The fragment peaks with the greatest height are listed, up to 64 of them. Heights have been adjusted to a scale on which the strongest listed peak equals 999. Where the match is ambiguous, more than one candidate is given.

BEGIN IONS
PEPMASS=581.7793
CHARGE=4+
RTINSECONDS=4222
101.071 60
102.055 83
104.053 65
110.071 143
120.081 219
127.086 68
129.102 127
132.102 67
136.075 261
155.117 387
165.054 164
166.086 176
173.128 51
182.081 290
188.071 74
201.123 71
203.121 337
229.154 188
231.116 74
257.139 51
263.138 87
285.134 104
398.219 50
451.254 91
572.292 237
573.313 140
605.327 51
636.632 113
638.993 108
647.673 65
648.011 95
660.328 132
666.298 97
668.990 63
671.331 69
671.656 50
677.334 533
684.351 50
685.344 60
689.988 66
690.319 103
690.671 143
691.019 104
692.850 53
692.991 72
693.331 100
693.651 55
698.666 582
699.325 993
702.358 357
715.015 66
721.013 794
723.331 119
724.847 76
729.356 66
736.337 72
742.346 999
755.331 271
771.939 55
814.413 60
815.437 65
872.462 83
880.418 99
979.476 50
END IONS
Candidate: VMDRMGSVERM[+15.9949]GSGIERMGPL [fairly confident]
Modifications: oxidation on M11; Chemical formula: C93H162N30O31S4; Theoretical neutral mass: 2323.0905 Da; Explained intensity: 44%; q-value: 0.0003; Protein match: Heterogeneous nuclear ribonucleoprotein M (HNRNPM, P52272); Protein positions: 440-460; Order not shown by the fragments: D3-V8, R10-S13, M18-G19
Interpreted peaks: 102.055 [imm(E)], 104.053 [imm(M)], 132.102 [y1], 203.121 [a2], 229.154 [y2], 231.116 [b2], 573.313 [y5], 636.632 [b17(3+)], 660.328 [y12(2+)], 684.351 [y6-H2O], 692.850 [y13-CH4SO(2+)], 698.666 [y19(3+)], 699.325 [b19(3+)], 702.358 [y6], 724.847 [y13(2+)], 742.346 [y20(3+)], 755.331 [b14(2+)], 815.437 [y7], 872.462 [y8]

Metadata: Sample source (organism): Homo sapiens. Experimental condition: material: prefrontal cortex, sarkosyl-insoluble filament extract; clinical group: FTLD-TDP type C; extract: sarkosyl-insoluble, chymotrypsin digest; fraction: 1. The sample was digested using chymotrypsin. The instrument was Q Exactive Plus, and the fragmentation method was HCD.